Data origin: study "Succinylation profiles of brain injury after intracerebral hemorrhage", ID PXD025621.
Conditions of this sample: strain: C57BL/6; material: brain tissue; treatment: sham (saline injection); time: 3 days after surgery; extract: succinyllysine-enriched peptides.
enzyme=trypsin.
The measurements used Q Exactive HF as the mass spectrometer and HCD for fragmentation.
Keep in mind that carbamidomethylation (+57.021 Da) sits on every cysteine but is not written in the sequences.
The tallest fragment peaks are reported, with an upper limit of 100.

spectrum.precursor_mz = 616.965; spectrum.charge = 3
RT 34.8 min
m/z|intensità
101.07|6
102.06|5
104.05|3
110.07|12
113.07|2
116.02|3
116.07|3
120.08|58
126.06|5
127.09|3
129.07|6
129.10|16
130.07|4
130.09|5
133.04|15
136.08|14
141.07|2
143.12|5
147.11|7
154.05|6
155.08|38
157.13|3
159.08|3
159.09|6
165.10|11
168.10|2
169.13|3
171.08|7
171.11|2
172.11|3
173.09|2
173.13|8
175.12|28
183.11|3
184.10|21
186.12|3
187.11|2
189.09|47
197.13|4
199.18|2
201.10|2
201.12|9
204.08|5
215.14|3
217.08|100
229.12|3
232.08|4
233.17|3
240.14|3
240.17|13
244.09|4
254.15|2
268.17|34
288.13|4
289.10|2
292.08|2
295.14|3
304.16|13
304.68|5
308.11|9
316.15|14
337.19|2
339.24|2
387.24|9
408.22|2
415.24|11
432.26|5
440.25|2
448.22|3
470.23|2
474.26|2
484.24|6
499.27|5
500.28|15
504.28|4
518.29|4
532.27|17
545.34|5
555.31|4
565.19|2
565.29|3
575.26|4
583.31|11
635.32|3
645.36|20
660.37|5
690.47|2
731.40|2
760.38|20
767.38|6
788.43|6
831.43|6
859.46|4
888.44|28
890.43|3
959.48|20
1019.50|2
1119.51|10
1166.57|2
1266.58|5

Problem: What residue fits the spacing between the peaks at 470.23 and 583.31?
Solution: Delta = 113.08; match: leucine or isoleucine (L/I) (residue mass 113.08).

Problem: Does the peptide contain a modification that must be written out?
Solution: Yes, succinylation on K14.

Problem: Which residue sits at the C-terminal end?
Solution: That is arginine (R).

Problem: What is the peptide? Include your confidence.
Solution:
1. SEVPGIFCAGADLK[+100.0160]ER 0.99

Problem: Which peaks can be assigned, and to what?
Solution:
101.07	AG-CO internal
102.06	E immonium
120.08	F immonium
127.09	PG-CO internal
129.07	AG internal
133.04	C(cam) immonium
143.12	GI-CO internal
155.08	PG internal
169.13	VP-CO internal
171.11	GI internal
175.12	y1
189.09	a2
197.13	VP internal
201.12	EV-CO internal
204.08	CA-CO internal
217.08	b2
229.12	EV internal
232.08	CA internal
244.09	GAD internal
254.15	VPG internal
268.17	PGI internal
289.10	CAG internal
304.16	y2
308.11	FC internal
316.15	b3
415.24	PGIF internal
470.23	b5
532.27	y3
565.29	b6-H2O
575.26	PGIFC internal
583.31	b6
645.36	y4
760.38	y5
767.38	y13^2
831.43	y6
888.44	y7
959.48	y8
1119.51	y9
1266.58	y10

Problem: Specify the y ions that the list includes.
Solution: y1, y2, y3, y4, y5, y6, y7, y8, y9, y10 and y13.

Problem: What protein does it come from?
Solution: Methylglutaconyl-CoA hydratase, mitochondrial (Auh, Q9JLZ3), residues 106 to 121.

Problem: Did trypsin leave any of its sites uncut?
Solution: Zero.

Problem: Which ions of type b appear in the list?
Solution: b2, b3, b5 and b6.